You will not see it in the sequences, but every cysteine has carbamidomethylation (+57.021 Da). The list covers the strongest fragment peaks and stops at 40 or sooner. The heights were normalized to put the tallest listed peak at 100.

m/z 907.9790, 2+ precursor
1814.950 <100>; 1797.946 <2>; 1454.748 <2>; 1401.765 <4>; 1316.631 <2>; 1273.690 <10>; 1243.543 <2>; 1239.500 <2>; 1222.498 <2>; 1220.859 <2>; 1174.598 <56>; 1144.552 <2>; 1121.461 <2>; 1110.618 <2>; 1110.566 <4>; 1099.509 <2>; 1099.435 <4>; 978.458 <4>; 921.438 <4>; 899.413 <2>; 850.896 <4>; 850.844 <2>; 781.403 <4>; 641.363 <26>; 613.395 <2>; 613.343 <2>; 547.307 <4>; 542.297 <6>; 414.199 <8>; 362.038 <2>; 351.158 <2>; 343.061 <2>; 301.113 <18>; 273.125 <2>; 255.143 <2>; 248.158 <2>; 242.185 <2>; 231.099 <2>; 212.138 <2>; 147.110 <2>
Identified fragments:
147.110  y1 +K
248.158  y2 +T
547.307  y5 +GEL
921.438  y9
978.458  y10 +G
1174.598  y12 +PV
1401.765  y14 +KV
301.113  b3 +GNE
414.199  b4 +I
542.297  b5 +K
641.363  b6 +V
1110.566  b11
273.125  a3
1814.950  p
242.185  internal IK
Peptide call: GNEIKVPVGSEGTGELTK, 0.99
Mods: none; Formula: C77H131N21O29; Share of listed intensity explained: 80%; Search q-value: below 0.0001; Order not fixed by the main ion series: G1-E3, P7-V8, S10-E11, G12-T13, G14-L16

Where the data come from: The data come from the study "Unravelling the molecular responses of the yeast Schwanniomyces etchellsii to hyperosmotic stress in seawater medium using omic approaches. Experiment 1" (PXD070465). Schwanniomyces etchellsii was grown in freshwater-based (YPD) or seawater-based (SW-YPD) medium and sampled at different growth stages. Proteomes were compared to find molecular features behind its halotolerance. Conditions of this sample: organism: Schwanniomyces etchellsii; strain: CECT 11406; material: yeast cells. Proteins were proteolysed with trypsin. The spectra were recorded on TripleTOF 6600+.